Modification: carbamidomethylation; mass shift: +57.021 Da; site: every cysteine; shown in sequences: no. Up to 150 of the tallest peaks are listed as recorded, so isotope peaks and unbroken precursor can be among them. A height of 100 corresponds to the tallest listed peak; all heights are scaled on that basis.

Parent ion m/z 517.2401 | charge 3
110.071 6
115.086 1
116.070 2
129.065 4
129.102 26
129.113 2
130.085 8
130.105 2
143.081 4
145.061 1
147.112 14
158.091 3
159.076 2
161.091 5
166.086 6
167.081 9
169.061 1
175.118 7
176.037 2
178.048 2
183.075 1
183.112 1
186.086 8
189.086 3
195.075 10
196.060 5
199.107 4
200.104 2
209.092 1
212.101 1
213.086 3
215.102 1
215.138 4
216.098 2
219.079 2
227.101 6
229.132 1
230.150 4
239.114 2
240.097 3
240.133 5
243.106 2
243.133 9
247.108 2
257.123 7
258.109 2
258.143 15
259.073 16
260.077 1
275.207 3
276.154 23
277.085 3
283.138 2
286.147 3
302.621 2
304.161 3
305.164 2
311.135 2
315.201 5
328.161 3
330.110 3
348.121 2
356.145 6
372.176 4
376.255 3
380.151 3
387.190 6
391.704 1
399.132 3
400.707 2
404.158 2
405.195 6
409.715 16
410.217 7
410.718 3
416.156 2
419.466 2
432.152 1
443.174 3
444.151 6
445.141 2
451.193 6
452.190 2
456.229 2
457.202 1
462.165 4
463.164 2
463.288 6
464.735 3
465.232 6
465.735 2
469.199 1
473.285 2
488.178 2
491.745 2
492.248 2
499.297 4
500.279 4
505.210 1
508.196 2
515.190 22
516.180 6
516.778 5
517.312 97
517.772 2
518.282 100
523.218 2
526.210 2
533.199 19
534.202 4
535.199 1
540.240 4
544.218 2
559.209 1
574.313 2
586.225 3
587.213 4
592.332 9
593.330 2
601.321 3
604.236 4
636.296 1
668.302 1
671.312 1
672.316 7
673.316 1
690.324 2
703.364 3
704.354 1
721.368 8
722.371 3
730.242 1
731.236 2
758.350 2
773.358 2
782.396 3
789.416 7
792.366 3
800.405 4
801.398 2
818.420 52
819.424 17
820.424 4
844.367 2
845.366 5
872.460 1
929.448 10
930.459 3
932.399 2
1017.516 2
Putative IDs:
1) EM(+15.99)ANAAQPEESTKK | 0.99
PTMs: oxidation on M2
Formula: C62H104N18O26S
Calculated monoisotopic mass: 1548.7090 Da
Bond coverage: 12 of 13
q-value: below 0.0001
From protein: Zinc finger CCCH domain-containing protein 8 (ZC3H8, Q8N5P1)
Measured neutral mass: 1548.698 Da
Order taken from the database: E1-M2
Peak assignments:
147.112,y1 +K
275.207,y2 +K
376.255,y3 +T
463.288,y4 +S
592.332,y5 +E
721.368,y6 +E
818.420,y7 +P
409.715,y7^2+
1017.516,y9 +AQ
277.085,b2 +EM(+15.99)
348.121,b3 +A
462.165,b4 +N
533.199,b5 +A
604.236,b6 +A
129.102,y1-18
130.085,y1-17
574.313,y5-18
703.364,y6-18
704.354,y6-17
800.405,y7-18
801.398,y7-17
400.707,y7-18^2+
929.448,y8-17
464.735,y8-18^2+
465.232,y8-17^2+
213.086,b2-64
259.073,b2-18
330.110,b3-18
444.151,b4-18
445.141,b4-17
469.199,b5-64
515.190,b5-18
540.240,b6-64
586.225,b6-18
587.213,b6-17
668.302,b7-64
505.210,a5
115.086,AA-28 internal
143.081,AA internal
158.091,AN-28 internal
161.091,ST-28 internal
186.086,AN internal
189.086,ST internal
199.107,PE-28 internal
200.104,AQ internal
209.092,PE-18 internal
219.079,M(+15.99)A internal
227.101,PE internal
230.150,TK internal
257.123,ANA internal
328.161,ANAA internal
356.145,PEE internal
404.158,M(+15.99)ANA internal
443.174,PEES internal
672.316,PEESTK internal
130.105,y1-18 iso1
260.077,b2-18 iso1
410.217,y7^2+ iso1
410.718,y7^2+ iso2
463.164,b4 iso1
465.735,y8-17^2+ iso1
534.202,b5 iso1
673.316,PEESTK internal iso1
722.371,y6 iso1
819.424,y7 iso1
820.424,y7 iso2
930.459,y8-17 iso1

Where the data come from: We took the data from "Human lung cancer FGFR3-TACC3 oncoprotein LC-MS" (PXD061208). Sample organism: Homo sapiens. Experimental condition: strain: A549; material: cell lysate immunoprecipitate; extract: anti-FLAG immunoprecipitation. enzyme=trypsin. Note that the data were acquired on Orbitrap Exploris 480 with HCD fragmentation.